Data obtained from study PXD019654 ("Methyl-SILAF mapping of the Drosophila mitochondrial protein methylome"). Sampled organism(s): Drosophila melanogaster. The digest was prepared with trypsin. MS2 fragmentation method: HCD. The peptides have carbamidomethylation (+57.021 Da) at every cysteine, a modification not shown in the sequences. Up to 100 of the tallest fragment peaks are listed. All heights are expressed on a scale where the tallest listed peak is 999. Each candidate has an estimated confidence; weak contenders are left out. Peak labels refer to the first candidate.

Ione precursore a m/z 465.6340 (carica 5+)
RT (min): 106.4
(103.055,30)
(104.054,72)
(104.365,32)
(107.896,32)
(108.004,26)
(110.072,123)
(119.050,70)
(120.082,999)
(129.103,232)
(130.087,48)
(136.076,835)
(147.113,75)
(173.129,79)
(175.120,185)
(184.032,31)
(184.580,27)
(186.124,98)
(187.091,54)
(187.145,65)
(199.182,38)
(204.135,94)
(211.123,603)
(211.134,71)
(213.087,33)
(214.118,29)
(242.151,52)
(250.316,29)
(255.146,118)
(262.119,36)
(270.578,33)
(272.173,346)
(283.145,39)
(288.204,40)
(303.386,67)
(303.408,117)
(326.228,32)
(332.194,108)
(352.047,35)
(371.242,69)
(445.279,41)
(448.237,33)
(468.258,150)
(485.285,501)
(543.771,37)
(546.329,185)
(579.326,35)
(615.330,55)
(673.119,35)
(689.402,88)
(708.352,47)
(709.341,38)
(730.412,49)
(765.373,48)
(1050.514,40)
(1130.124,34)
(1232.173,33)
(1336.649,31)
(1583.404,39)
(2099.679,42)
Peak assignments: 175.120 = y1 +R; 272.173 = y2 +P; 371.242 = y3 +V; 186.124 = y3++; 485.285 = y4 +N; 283.145 = b4++; 708.352 = b11++; 765.373 = b12++ +N; 255.146 = y2-NH3; 468.258 = y4-NH3; 615.330 = y5-NH3; 213.087 = PD internal; 214.118 = NV internal; 262.119 = FN internal; 104.054 = M immonium; 110.072 = H immonium; 120.082 = F immonium; 136.076 = Y immonium
ID: IKYCHEKPDLMNYFNVPR
Confidence: strong, 90%
Formula: C105H158N28O28S2
Calculated mass: 2323.1242 Da
Precursor mass error: +4.1 ppm
Explained intensity: 57%
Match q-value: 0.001
Protein match: NADH dehydrogenase [ubiquinone] 1 alpha subcomplex subunit 10, mitochondrial (ND-42, P91929)
Protein's organism: Drosophila melanogaster
Precursor neutral mass: 2323.134 Da
Order not fixed by the main ion series: I1-C4, H5-M11, Y13-F14